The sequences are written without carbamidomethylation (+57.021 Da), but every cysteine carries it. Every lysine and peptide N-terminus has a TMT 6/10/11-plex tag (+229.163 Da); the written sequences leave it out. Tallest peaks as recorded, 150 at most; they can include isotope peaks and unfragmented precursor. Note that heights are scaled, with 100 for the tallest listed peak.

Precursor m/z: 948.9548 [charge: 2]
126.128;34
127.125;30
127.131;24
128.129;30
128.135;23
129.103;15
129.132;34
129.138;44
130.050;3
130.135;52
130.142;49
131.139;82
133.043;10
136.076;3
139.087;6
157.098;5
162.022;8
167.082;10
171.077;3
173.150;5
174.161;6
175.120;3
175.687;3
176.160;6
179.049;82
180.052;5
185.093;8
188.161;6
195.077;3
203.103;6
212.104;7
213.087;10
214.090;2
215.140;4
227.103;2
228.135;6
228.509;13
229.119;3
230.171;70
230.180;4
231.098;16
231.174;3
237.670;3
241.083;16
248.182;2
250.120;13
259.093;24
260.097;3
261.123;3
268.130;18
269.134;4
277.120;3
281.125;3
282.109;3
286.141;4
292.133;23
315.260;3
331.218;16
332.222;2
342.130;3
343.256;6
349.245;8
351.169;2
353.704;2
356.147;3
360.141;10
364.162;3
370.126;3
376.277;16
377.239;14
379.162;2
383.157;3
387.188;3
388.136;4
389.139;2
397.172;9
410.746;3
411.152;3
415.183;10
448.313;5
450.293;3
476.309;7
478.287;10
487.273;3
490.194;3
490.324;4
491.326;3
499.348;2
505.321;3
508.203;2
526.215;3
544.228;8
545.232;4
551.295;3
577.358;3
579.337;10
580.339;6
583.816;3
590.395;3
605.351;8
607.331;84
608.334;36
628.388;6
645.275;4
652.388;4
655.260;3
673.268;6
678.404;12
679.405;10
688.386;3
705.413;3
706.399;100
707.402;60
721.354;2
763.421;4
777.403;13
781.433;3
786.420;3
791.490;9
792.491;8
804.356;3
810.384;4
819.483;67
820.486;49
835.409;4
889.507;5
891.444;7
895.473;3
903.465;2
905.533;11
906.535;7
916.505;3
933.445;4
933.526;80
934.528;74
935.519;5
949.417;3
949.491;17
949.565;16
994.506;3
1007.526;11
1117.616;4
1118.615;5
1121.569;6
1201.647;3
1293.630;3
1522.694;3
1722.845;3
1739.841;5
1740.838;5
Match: TFEVINPSTEEEIC, 0.99
Elemental formula: C79[13C]4H130N17[15N]O30S | Matched intensity: 78% | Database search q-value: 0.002 | Species: Saccharomyces cerevisiae | Cleavage: one end was not made by the enzyme | Residues the ladder does not order: P7-S8, T9-E12
Peak annotations:
126.128,tag reporter
127.125,tag reporter
127.131,tag reporter
128.129,tag reporter
128.135,tag reporter
129.132,tag reporter
129.138,tag reporter
130.135,tag reporter
130.142,tag reporter
131.139,tag reporter
133.043,imm C(cam)
157.098,PS-28 internal
167.082,PS-18 internal
179.049,y1
180.052,y1 isotope
185.093,PS internal
203.103,TE-28 internal
212.104,NP internal
213.087,TE-18 internal
214.090,TE-18 internal isotope
228.135,IN internal
229.119,EV internal
230.171,intact tag
231.098,TE internal
231.174,intact tag isotope
241.083,EE-18 internal
259.093,EE internal
260.097,EE internal isotope
268.130,PST-18 internal
269.134,PST-18 internal isotope
277.120,FE internal
286.141,PST internal
292.133,y2
331.218,b1
332.222,b1 isotope
342.130,TEE-18 internal
360.141,TEE internal
370.126,EEE-18 internal
388.136,EEE internal
389.139,EEE internal isotope
415.183,PSTE internal
450.293,a2
478.287,b2
544.228,PSTEE internal
545.232,PSTEE internal isotope
579.337,a3
580.339,a3 isotope
607.331,b3
608.334,b3 isotope
673.268,PSTEEE internal
678.404,a4
679.405,a4 isotope
688.386,b4-18
706.399,b4
707.402,b4 isotope
791.490,a5
792.491,a5 isotope
819.483,b5
820.486,b5 isotope
905.533,a6
906.535,a6 isotope
916.505,b6-17
933.526,b6
934.528,b6 isotope
1117.616,b8
1118.615,b8 isotope

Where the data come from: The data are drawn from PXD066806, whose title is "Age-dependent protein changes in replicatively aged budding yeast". The sample is from Saccharomyces cerevisiae. Sample conditions: strain: BY4743 (diploid); material: isolated nuclei. Protein cleavage by trypsin. Instrument for these spectra: Q Exactive.